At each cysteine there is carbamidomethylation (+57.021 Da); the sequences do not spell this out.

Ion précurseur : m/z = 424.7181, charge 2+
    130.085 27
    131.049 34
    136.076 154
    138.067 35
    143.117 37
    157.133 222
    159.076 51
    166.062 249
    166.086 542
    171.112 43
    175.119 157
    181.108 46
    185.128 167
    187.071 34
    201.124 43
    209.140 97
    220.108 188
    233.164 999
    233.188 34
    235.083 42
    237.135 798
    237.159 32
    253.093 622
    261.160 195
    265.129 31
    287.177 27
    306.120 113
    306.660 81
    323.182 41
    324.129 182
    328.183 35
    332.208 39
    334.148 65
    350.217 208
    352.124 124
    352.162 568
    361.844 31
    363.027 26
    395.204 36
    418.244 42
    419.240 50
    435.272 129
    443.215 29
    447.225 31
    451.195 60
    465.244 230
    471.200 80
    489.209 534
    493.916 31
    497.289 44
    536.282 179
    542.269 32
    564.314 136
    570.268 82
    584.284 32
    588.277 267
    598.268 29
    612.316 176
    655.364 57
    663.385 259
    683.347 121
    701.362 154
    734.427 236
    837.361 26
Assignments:
ion	m/z
y1	166.086
a2	233.164
b2	261.160
b5++	306.660
int. HDA	324.129
int. LVH	350.217
int. VHD	352.162
int. LVHD	465.244
y4-H2O	471.200
y4	489.209
b4	497.289
y5-H2O	570.268
y5	588.277
b5	612.316
b6	683.347
y6	701.362
Best candidate: FLVHDAF
How sure: secure, 99%
Mods: none
Formula: C42H57N9O10
Calculated monoisotopic mass: 847.4228 Da
Cleavages seen: 6 of 6
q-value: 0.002
Protein: Basement membrane-specific heparan sulfate proteoglycan core protein (Hspg2, Q05793)
Residues: 589-595
Organism: Mus musculus
Precursor neutral mass: 847.422 Da

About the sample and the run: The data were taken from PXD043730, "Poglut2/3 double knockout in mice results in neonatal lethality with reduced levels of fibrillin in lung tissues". Origin (species): Mus musculus. The peptides come from proteins digested with trypsin. Instrument: Q Exactive; fragmentation: HCD.